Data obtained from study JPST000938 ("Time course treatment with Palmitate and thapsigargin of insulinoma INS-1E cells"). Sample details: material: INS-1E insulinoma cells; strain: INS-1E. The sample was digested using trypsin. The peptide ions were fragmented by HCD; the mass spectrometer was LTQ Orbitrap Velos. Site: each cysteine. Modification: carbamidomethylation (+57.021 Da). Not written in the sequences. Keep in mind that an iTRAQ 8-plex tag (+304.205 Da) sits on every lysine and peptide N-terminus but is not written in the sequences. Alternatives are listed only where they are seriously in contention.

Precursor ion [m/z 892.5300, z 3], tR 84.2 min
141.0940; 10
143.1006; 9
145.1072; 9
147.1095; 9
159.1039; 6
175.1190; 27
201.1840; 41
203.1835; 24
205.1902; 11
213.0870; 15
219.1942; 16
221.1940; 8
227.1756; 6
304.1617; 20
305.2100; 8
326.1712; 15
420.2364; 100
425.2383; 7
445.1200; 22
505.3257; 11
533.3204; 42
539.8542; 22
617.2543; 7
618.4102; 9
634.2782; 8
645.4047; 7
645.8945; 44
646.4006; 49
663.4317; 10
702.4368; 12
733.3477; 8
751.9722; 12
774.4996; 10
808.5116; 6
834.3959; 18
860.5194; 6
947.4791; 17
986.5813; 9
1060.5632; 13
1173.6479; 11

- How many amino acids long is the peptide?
  Number of residues: 18.

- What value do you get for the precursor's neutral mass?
  Mass (neutral) 2674.568 Da, computed as (m/z − 1.00728) × 3.

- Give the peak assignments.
  y1 +R 175.1190
y2 +E 304.1617
y5 +NSE 634.2782
y6 +V 733.3477
y7 +T 834.3959
y8 +L 947.4791
y9 +L 1060.5632
y10 +L 1173.6479
b1 +D 420.2364
b2 +L 533.3204
b3 +L 646.4006
b4^2 +K 539.8542
b6^2 +PD 645.8945
b7^2 +L 702.4368
b8^2 +V 751.9722
b9^2 +L 808.5116
y5-NH3 617.2543
a2 505.3257
a3 618.4102
int(PD) 213.0870
int(LL) 227.1756
int(PDL) 326.1712
int(PDLV) 425.2383
tag ion 305.2100

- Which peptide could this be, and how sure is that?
  DLLKPDLVLLLTVNSEER (0.99)

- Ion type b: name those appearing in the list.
  b1, b2, b3, b4, b6, b7, b8 and b9.

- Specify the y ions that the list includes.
  y1, y2, y5, y6, y7, y8, y9 and y10.

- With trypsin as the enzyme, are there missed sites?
  No site was missed.

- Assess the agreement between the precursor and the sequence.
  The theoretical value, m/z 892.5316, yields a relative error of -1.8 ppm.